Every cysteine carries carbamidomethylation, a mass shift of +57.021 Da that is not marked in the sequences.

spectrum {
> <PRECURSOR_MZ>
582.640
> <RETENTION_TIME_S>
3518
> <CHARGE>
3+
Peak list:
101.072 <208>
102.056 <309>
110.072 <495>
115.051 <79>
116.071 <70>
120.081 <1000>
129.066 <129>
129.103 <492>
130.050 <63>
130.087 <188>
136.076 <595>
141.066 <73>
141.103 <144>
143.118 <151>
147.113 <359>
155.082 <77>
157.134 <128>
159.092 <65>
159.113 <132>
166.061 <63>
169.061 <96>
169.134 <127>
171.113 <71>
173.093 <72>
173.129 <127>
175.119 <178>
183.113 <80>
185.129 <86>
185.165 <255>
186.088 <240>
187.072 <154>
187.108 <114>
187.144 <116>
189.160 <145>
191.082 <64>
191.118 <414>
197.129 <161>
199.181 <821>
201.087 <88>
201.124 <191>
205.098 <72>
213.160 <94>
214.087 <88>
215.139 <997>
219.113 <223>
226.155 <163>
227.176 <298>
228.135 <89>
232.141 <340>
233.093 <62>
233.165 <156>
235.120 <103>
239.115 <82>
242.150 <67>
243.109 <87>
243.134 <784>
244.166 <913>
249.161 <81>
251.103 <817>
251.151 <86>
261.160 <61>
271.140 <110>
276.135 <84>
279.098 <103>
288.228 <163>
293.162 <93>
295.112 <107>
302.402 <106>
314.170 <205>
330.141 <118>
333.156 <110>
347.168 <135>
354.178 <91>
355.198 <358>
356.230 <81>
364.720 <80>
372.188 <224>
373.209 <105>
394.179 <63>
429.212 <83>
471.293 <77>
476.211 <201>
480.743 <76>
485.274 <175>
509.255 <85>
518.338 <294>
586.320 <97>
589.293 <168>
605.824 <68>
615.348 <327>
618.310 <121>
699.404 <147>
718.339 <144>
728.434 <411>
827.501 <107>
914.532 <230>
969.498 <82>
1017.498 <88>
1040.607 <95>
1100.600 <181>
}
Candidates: {"LEAFGQGESVLK[GG]EPK": "confident"}
Chemical formula: C77H124N20O26; Calculated mass: 1744.8996 Da; Bonds covered: 10 of 14; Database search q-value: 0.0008; Protein: Protein misato homolog 1 (MSTO1, Q9BUK6); Residues: 192-206; Neutral mass: 1744.898 Da; Stretches of unproven order: L1-E2, F4-Q6, G7-E8
Ion assignments: 101.072 Imm-Q | 102.056 Imm-E | 120.081 Imm-F | 129.103 y1-H2O | 130.087 y1-NH3 | 147.113 y1 | 187.108 y3^2 | 215.139 a2 | 226.155 y2-H2O | 243.109 int GQG | 243.134 b2 | 244.166 y2 | 276.135 int AFG | 314.170 b3 | 333.156 int FGQ | 355.198 y3-H2O | 364.720 y5^2 | 373.209 y3 | 485.274 int LK[GG]E | 605.824 y10-H2O^2 | 615.348 y4 | 728.434 y5 | 827.501 y6 | 914.532 y7 | 1100.600 y9

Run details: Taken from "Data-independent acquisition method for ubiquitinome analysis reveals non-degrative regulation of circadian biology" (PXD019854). The sample was sourced from Homo sapiens. Experimental condition: strain: U2OS; material: cells; treatment: MG132 (proteasome inhibitor); dose: 10 µM; time: 4 h; medium: DMEM with 10% fetal bovine serum; extract: diGly (K-ε-GG) antibody enrichment; fraction: pool P2. Proteins were cut into peptides with trypsin. Acquisition: HCD on Q Exactive.